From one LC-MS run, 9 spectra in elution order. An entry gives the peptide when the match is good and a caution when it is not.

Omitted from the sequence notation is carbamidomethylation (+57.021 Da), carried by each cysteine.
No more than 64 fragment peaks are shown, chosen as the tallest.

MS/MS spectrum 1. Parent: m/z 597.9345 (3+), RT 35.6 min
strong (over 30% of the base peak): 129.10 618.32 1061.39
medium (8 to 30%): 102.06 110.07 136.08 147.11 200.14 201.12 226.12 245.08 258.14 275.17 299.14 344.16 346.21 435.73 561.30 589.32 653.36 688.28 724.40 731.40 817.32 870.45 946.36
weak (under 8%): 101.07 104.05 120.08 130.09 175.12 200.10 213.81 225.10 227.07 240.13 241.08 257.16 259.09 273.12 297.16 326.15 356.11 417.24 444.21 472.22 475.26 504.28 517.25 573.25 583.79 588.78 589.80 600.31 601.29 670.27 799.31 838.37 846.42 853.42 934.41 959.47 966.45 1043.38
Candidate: unidentified
Precursor neutral mass: 1790.782 Da

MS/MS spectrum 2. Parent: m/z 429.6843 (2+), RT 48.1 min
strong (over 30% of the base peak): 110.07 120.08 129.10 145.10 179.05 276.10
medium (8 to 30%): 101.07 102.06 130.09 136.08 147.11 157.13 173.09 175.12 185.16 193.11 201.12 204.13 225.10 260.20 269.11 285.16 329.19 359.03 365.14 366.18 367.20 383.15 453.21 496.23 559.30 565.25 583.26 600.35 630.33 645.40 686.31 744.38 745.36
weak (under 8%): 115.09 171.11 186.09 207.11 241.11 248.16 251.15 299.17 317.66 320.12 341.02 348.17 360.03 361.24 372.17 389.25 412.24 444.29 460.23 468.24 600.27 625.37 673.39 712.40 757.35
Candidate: HMNLSPC, 95%
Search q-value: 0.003 | From protein: NADP-dependent oxidoreductase domain-containing protein (DPMN_070776, A0A9D4BVX2) | Precursor neutral mass: 857.354 Da | Termini: one end was not made by the enzyme
Ion assignments: 276.10 y2, 179.05 y1, 110.07 Imm-H, 269.11 b2, 365.14 b3-H2O, 383.15 b3, 565.25 b5-H2O, 496.23 b4, 583.26 b5, 468.24 a4, 241.11 a2

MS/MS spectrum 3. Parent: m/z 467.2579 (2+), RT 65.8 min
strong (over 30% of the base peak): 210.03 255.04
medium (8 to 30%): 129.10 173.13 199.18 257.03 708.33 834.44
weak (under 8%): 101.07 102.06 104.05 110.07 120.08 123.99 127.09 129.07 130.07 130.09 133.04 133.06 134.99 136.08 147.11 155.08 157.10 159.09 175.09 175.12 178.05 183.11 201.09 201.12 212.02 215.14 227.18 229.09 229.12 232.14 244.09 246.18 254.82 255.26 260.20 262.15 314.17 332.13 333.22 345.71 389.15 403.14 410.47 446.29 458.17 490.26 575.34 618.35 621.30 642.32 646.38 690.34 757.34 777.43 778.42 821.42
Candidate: VGMAEISVK, 99%
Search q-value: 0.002 | Precursor neutral mass: 932.501 Da | Termini: one end was not made by the enzyme
Ion assignments: 834.44 y8, 129.10 a2, 104.05 Imm-M, 646.38 y6, 147.11 y1, 333.22 y3, 446.29 y4, 157.10 b2, 777.43 y7, 130.09 y1-NH3, 575.34 y5, 246.18 y2, 215.14 y4-NH3^2, 102.06 Imm-E

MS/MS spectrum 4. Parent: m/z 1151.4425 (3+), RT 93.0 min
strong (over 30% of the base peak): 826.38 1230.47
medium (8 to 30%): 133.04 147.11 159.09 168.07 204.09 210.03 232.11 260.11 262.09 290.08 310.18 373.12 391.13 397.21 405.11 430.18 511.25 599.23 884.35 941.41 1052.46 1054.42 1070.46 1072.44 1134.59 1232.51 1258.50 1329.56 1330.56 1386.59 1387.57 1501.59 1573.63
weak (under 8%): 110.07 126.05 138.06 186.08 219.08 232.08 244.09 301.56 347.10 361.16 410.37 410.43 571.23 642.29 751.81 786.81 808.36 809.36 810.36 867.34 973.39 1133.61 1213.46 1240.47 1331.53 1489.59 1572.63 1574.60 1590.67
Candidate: DMTQHPMGSTWQDGCETCVCEDPSMNSYK picked at isotope +1, 90%
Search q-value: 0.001 | From protein: Uncharacterized protein (DPMN_171461, A0A9D4IFL1) | Precursor neutral mass: 3451.306 Da (M+1 peak)
Ion assignments: 826.38 y7, 1230.47 y10, 511.25 y4, 159.09 Imm-W, 290.08 CE internal, 133.04 Imm-C(cam), 941.41 y8, 397.21 y3, 262.09 TC internal, 1070.46 y9, 310.18 y2, 373.12 CET-H2O internal, 147.11 y1, 1330.56 y11+i, 391.13 CET internal, 405.11 CED internal, 1329.56 y11, 260.11 CV internal, 232.11 CV-CO internal, 430.18 WQD internal, 1052.46 y9-H2O, 1573.63 y13-NH3, 1572.63 b14, 642.29 y5, 219.08 a2, 810.36 y7-NH3+i, 809.36 y7-NH3, 110.07 Imm-H, 244.09 QD internal, 808.36 y7-H2O, 1489.59 y12, 1213.46 y10-NH3, 347.10 GCE internal, 361.16 MTQ internal, 786.81 b14^2

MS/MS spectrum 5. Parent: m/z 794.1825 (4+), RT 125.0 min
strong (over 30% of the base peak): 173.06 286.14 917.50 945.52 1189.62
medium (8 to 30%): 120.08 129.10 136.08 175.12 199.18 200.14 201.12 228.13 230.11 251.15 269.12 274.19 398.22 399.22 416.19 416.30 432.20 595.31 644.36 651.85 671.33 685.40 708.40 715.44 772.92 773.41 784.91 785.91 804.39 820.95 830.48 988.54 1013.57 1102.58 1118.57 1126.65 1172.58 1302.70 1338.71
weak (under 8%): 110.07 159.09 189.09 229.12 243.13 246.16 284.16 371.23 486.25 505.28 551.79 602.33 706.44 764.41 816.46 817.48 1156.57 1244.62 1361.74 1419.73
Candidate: TSIYGRPGPVYIDIPGNFVLTQVPAKDVR picked at isotope +1, 80% / TSIYGRPGPVYIDIPGN[+0.9840]FVLTQVPAKDVR, 5%
From protein: 2-hydroxyacyl-CoA lyase 1 (DPMN_064426, A0A9D4CDK3) | Precursor neutral mass: 3172.701 Da (M+1 peak)
Ion assignments for the leading candidate: 274.19 y2, 136.08 Imm-Y, 685.40 y6, 820.95 y15^2, 175.12 y1, 120.08 Imm-F, 1126.65 y10, 1013.57 y9, 1419.73 b13, 284.16 b3-H2O, 189.09 b2

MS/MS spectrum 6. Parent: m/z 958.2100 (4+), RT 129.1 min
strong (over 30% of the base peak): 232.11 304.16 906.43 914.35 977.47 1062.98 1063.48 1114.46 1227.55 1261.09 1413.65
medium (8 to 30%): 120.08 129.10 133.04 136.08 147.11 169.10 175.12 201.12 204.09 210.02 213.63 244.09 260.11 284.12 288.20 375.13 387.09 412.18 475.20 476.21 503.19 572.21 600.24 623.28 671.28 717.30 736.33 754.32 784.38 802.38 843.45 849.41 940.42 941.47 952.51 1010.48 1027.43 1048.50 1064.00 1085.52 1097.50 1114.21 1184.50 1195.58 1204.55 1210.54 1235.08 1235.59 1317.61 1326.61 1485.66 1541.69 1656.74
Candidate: SQNCQGQMHLPGRPVATFDPEGLIFAAGINSECVK picked at isotope +1, 90%
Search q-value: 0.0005 | From protein: WD repeat-containing protein 82 (DPMN_117629, A0A9D4GF10) | Precursor neutral mass: 3828.811 Da (M+1 peak)
Ion assignments: 1063.48 b19^2+i, 1261.09 b23^2, 906.43 y8, 1062.98 b19^2, 977.47 y9, 1204.55 b22^2, 1195.58 y11, 120.08 Imm-F, 736.33 y6, 1048.50 y10, 133.04 Imm-C(cam), 1184.50 b10, 284.12 PEG internal, 849.41 y7, 1317.61 b24^2, 129.10 y1-H2O, 147.11 y1

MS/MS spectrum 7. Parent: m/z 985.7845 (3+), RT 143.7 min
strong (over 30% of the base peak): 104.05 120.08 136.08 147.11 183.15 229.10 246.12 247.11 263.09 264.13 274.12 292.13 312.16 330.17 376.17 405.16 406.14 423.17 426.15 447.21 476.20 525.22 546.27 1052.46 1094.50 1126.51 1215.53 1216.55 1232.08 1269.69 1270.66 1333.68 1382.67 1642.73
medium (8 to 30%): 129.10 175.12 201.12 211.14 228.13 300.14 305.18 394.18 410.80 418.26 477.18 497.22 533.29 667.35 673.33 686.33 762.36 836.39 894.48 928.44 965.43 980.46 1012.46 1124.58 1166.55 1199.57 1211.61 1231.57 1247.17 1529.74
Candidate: no peptide assigned
Precursor neutral mass: 2954.332 Da

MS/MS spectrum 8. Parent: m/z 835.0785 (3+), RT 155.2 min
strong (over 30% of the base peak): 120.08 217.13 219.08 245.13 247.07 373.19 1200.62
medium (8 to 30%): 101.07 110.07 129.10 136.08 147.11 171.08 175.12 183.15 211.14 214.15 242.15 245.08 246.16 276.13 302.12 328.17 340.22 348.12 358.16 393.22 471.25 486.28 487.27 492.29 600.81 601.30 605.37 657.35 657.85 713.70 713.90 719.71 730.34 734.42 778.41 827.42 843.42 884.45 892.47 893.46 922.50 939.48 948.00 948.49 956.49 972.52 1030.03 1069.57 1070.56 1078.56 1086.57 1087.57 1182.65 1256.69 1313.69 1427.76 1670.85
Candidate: DMTPFQIDEILNNHSE[+14.0157]IVFAR, 55% / another sequence or form, 45%
Precursor neutral mass: 2502.214 Da
Ion assignments: 219.08 a2, 373.19 PFQ internal, 247.07 b2, 217.13 PF-CO internal, 245.13 PF internal, 120.08 Imm-F, 1200.62 y10, 1313.69 y11, 393.22 y3, 972.52 y8, 1069.57 y18-H2O^2, 892.47 y15^2, 175.12 y1, 948.00 y16-NH3^2, 605.37 y5, 276.13 FQ internal, 1087.57 y9+i, 492.29 y4, 348.12 b3, 657.85 y11^2+i, 358.16 IDE internal, 601.30 PFQID internal, 1086.57 y9, 956.49 y16^2, 657.35 y11^2, 1078.56 y18^2, 245.08 DE internal, 827.42 y14-NH3^2, 1030.03 y17^2, 101.07 Imm-Q, 471.25 IDEI internal, 110.07 Imm-H, 600.81 y10^2, 778.41 y13^2, 730.34 PFQIDE internal, 214.15 QI-CO internal, 246.16 y2, 713.90 y12^2, 1670.85 y14, 242.15 QI internal

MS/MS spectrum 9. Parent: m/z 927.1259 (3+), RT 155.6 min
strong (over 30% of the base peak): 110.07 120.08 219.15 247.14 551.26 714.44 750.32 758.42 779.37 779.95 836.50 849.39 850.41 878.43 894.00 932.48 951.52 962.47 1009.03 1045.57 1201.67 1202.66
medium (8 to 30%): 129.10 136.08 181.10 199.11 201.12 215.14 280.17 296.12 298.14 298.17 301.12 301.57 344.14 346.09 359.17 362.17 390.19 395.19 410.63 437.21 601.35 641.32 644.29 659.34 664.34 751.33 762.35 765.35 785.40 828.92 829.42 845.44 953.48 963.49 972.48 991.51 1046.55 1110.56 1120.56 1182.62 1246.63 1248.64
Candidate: no confident match
Precursor neutral mass: 2778.356 Da

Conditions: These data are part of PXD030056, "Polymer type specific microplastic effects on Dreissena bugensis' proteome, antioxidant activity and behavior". The sample under study is from Dreissena rostriformis bugensis. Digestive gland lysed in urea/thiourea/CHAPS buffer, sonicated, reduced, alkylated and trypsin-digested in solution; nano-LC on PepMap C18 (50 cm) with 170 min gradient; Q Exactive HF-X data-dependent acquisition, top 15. The sample: material: digestive gland. The protease here was trypsin. Instrument: Q Exactive HF-X.